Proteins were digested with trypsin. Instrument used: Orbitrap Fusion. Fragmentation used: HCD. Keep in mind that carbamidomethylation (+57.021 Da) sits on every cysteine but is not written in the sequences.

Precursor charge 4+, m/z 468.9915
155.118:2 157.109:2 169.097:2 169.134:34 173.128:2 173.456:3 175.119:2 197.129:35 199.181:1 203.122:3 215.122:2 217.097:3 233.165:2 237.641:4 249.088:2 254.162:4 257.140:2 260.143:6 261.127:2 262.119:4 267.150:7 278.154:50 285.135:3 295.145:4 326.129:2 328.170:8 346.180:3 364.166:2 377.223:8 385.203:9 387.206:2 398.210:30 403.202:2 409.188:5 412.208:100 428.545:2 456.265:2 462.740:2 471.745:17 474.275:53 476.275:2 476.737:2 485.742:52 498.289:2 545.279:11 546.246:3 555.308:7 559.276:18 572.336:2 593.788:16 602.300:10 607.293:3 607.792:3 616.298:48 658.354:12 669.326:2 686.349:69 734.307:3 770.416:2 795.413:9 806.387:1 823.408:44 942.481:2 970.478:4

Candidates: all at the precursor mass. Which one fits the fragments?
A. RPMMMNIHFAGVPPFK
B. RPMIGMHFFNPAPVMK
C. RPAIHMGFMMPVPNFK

Option: B; peptide: RPMIGMHFFNPAPVMK. Matched b and y ions: 2 for A, 15 for B and 1 for C.

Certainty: 99%
Identified fragments: y2 278.154, y3 377.223, y4 474.275, y4++ 237.641, b2 254.162, b3 385.203, b4 498.289, b5 555.308, b6 686.349, b7 823.408, b7++ 412.208, b8 970.478, b8++ 485.742, b9++ 559.276, b10++ 616.298, y2-H2O 260.143, y2-NH3 261.127, y4-H2O 456.265, b6-NH3 669.326, b7-NH3 806.387, b7-H2O++ 403.202, b8-H2O++ 476.737, b10-H2O++ 607.293, a6 658.354, a7 795.413, a8 942.481, int PA 169.097, int PV-CO 169.134, int PV 197.129, int HF-CO 257.140, int FN 262.119, int FF-CO 267.150, int HF 285.135, int FF 295.145, int GMH 326.129, int PVM 328.170, int FFN 409.188, int HFFN 546.246, b10-H2O++ 13C 607.792